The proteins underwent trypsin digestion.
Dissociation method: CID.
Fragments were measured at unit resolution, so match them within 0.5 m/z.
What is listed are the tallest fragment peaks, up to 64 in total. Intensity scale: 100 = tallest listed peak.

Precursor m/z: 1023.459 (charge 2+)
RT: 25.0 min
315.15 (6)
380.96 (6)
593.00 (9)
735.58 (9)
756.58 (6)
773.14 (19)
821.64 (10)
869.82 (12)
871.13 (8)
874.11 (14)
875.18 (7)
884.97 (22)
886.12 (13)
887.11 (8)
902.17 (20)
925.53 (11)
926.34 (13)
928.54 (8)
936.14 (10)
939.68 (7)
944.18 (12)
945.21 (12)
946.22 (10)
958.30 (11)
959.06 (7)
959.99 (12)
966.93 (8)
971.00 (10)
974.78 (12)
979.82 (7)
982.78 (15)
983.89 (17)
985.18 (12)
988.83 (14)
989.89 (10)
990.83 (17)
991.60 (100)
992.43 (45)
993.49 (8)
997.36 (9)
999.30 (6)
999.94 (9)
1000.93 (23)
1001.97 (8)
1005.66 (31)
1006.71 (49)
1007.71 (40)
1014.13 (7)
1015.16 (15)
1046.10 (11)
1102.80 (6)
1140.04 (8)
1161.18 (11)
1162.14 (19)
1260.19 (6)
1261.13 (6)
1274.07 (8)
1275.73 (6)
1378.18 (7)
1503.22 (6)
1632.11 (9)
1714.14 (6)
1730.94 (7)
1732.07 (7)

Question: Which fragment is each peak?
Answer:
* 315.15 = y3
* 380.96 = b4
* 773.14 = y8
* 874.11 = y9
* 875.18 = y9 isotope
* 884.97 = b8
* 886.12 = b8 isotope
* 945.21 = y10
* 999.94 = b9
* 1014.13 = parent-H2O++
* 1046.10 = y11
* 1161.18 = y12
* 1260.19 = y13
* 1261.13 = y13 isotope

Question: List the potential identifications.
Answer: GGEHEM[Oxidation]EVDTATSAAQTPAK
Chance of being right: 95%
Alternative assignments: none found

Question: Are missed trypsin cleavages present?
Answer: No.

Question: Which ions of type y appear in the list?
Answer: y3, y8, y9, y10, y11, y12 and y13.

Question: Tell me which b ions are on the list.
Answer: b4, b8 and b9.

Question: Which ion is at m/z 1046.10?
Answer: Identity of m/z 1046.10: y11 - the last 11 residues (TATSAAQTPAK), charge 1+.